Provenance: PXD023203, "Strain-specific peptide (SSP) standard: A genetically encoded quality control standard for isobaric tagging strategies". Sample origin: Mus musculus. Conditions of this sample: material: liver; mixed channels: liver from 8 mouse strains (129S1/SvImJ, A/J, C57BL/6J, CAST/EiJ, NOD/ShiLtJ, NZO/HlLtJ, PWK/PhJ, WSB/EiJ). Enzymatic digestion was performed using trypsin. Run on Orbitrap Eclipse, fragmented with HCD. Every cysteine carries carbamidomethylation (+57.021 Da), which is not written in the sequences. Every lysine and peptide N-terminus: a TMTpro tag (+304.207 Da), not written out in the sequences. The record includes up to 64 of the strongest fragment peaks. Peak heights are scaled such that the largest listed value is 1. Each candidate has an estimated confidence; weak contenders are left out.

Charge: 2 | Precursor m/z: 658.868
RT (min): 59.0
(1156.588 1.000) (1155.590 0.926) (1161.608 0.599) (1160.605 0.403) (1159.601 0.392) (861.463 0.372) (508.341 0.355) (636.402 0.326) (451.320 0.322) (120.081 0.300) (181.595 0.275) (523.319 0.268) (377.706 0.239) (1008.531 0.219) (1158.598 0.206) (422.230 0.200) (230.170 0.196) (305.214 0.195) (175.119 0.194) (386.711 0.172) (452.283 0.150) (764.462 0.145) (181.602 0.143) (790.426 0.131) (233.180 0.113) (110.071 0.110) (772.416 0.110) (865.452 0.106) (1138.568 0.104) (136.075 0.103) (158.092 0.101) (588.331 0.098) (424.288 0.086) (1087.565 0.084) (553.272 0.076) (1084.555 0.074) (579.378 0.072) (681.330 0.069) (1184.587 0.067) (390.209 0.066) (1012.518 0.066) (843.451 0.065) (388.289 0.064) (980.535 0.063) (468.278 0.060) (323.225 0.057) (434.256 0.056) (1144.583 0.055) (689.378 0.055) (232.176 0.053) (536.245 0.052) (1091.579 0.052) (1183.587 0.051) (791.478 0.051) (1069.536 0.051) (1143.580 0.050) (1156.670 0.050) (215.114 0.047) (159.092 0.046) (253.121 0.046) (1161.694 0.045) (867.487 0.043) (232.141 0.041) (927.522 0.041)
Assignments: 175.119 = y1, 232.141 = y2, 390.209 = y4, 553.272 = y5, 681.330 = y6, 865.452 = y8, 452.283 = b1, 523.319 = b2, 636.402 = b3, 764.462 = b4, 927.522 = b5, 158.092 = y1-NH3, 215.114 = y2-NH3, 536.245 = y5-NH3, 424.288 = a1, 120.081 = imm. F, 136.075 = imm. Y, 305.214 = intact tag
Proposed peptide: FAIQYGTGR
Match probability: 0.99
Modifications: only the fixed ones
Calculated mass: 1315.7209 Da
Cleavages seen: 7 of 8
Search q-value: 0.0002
Protein match: Napsin-A (Napsa, O09043)
Location: 132-140
Taxon: Mus musculus
Precursor neutral mass: 1315.721 Da